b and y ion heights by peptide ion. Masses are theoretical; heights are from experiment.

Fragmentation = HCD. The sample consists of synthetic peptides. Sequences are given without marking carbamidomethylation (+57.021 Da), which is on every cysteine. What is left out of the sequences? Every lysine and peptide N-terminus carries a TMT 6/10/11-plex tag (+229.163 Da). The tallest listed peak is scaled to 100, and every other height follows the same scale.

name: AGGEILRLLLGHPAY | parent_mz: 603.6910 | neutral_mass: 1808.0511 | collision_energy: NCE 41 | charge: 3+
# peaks
182.081: 5 (y1)
253.118: 13 (y2)
301.207: 6 (b1)
350.171: 27 (y3)
358.229: 1 (b2)
415.250: 2 (b3)
463.785: 16 (b7 2+)
520.327: 7 (b8 2+)
544.293: 13 (b4)
576.869: 13 (b9 2+)
633.411: 15 (b10 2+)
657.377: 11 (b5)
661.922: 100 (b11 2+)
730.451: 36 (b12 2+)
770.461: 3 (b6)
1152.730: 2 (b9)
1322.836: 5 (b11)

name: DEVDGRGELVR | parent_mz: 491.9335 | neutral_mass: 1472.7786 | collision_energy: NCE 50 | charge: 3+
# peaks
175.119: 100 (y1)
274.187: 11 (y2)
345.197: 65 (b1)
387.271: 20 (y3)
393.733: 16 (y7 2+)
451.232: 5 (b6 2+)
474.240: 62 (b2)
479.743: 2 (b7 2+)
516.314: 6 (y4)
544.265: 5 (b8 2+)
573.336: 36 (y5)
688.335: 22 (b4)
745.357: 5 (b5)

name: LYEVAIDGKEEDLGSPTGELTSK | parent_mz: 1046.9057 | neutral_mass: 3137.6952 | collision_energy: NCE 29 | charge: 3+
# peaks
343.254: 46 (b1)
376.276: 28 (y1)
463.308: 25 (y2)
506.318: 26 (b2)
531.306: 7 (y8 2+)
564.355: 26 (y3)
635.360: 38 (b3)
677.440: 28 (y4)
724.432: 7 (b9 2+)
734.429: 30 (b4)
788.953: 20 (b10 2+)
805.466: 30 (b5)
806.482: 21 (y5)
853.474: 20 (b11 2+)
863.504: 20 (y6)
910.988: 100 (b12 2+)
918.550: 20 (b6)
964.551: 7 (y7)
967.530: 27 (b13 2+)
996.041: 12 (b14 2+)
1033.577: 81 (b7)
1039.557: 38 (b15 2+)
1053.570: 81 (y16 2+)
1061.604: 68 (y8)
1090.598: 6 (b8)
1111.084: 11 (y17 2+)
1148.636: 16 (y9)
1167.626: 12 (y18 2+)
1203.144: 16 (y19 2+)
1205.657: 35 (y10)
1231.639: 7 (b19 2+)
1252.678: 14 (y20 2+)
1288.181: 5 (b20 2+)
1317.200: 11 (y21 2+)
1318.742: 51 (y11)
1398.731: 15 (y22 2+)
1433.769: 12 (y12)
1562.811: 7 (y13)

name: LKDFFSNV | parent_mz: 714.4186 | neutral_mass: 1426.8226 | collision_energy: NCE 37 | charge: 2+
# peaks
232.129: 13 (y2)
319.161: 3 (y3)
343.254: 20 (b1)
481.807: 83 (b4 2+)
555.342: 87 (b5 2+)
598.858: 70 (b6 2+)
655.879: 100 (b7 2+)
700.512: 7 (b2)
815.539: 23 (b3)
962.608: 10 (b4)
1085.583: 13 (y7)
1109.676: 7 (b5)
1196.708: 3 (b6)

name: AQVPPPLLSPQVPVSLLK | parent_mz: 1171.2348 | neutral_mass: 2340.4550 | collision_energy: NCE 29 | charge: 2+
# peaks
301.207: 4 (b1)
376.276: 8 (y1)
429.266: 28 (b2)
489.360: 4 (y2)
528.334: 100 (b3)
602.444: 2 (y3)
625.387: 9 (b4)
689.476: 5 (y4)
810.518: 2 (y13 2+)
859.045: 10 (y14 2+)
885.597: 26 (y6)
907.571: 85 (y15 2+)
932.577: 3 (b7)
957.105: 3 (y16 2+)
984.665: 3 (y7)
1045.661: 7 (b8)
1132.693: 8 (b9)
1209.777: 19 (y9)
1296.809: 13 (y10)
1357.804: 1 (b11)
1409.893: 4 (y11)
1456.873: 7 (b12)
1620.030: 6 (y13)
1717.083: 11 (y14)
1814.135: 53 (y15)
1913.204: 1 (y16)

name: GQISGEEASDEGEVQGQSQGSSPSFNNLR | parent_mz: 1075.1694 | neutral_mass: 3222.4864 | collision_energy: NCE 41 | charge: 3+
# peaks
175.119: 55 (y1)
287.192: 18 (b1)
288.203: 19 (y2)
402.246: 22 (y3)
415.250: 80 (b2)
516.289: 23 (y4)
528.334: 79 (b3)
615.366: 63 (b4)
663.357: 16 (y5)
672.388: 39 (b5)
750.389: 13 (y6)
801.430: 100 (b6)
847.442: 93 (y7)
930.473: 96 (b7)
934.474: 33 (y8)
1001.510: 40 (b8)
1021.506: 21 (y9)
1078.528: 57 (y10)
1088.542: 19 (b9)
1203.569: 37 (b10)
1206.586: 11 (y11)
1293.618: 20 (y12)
1332.612: 10 (b11)
1389.633: 5 (b12)
1478.698: 12 (y14)
1518.676: 13 (b13)

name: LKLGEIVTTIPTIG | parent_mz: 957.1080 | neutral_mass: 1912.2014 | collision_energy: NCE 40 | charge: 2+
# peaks
189.123: 13 (y2)
290.171: 7 (y3)
343.254: 8 (b1)
387.224: 21 (y4)
606.410: 100 (b7 2+)
656.934: 38 (b8 2+)
700.512: 18 (b2)
707.458: 8 (b9 2+)
813.596: 8 (b3)
870.618: 5 (b4)
999.660: 31 (b5)
1112.744: 18 (b6)
1211.813: 11 (b7)
1312.860: 5 (b8)
1413.908: 3 (b9)

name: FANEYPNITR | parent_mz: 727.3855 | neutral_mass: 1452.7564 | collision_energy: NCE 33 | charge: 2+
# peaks
175.119: 58 (y1)
276.167: 11 (y2)
377.239: 55 (b1)
389.251: 6 (y3)
448.276: 32 (b2)
503.294: 3 (y4)
562.319: 25 (b3)
600.346: 34 (y5)
691.361: 100 (b4)
763.410: 67 (y6)
854.425: 95 (b5)
892.452: 13 (y7)
951.477: 2 (b6)
1006.495: 24 (y8)
1065.520: 33 (b7)
1077.532: 51 (y9)
1178.604: 10 (b8)
1279.652: 16 (b9)

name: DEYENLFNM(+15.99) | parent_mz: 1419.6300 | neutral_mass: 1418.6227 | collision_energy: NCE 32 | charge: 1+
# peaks
280.096: 2 (y2)
345.197: 16 (b1)
474.240: 26 (b2)
637.303: 25 (b3)
766.346: 50 (b4)
880.389: 100 (b5)
993.473: 71 (b6)
1140.541: 38 (b7)
1254.584: 19 (b8)

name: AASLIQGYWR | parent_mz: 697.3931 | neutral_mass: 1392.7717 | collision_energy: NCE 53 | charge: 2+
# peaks
175.119: 44 (y1)
301.207: 43 (b1)
361.198: 7 (y2)
372.244: 45 (b2)
459.276: 100 (b3)
572.361: 49 (b4)
581.283: 3 (y4)
685.445: 11 (b5)
709.342: 2 (y5)
813.503: 3 (b6)

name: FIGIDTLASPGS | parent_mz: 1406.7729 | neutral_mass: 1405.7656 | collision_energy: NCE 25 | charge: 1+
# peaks
260.124: 2 (y3)
347.156: 1 (y4)
377.239: 5 (b1)
490.323: 10 (b2)
547.344: 5 (b3)
660.428: 13 (b4)
775.455: 39 (b5)
876.503: 18 (b6)
917.457: 1 (y10)
989.587: 39 (b7)
1030.542: 2 (y11)
1060.624: 65 (b8)
1147.656: 100 (b9)
1301.730: 5 (b11)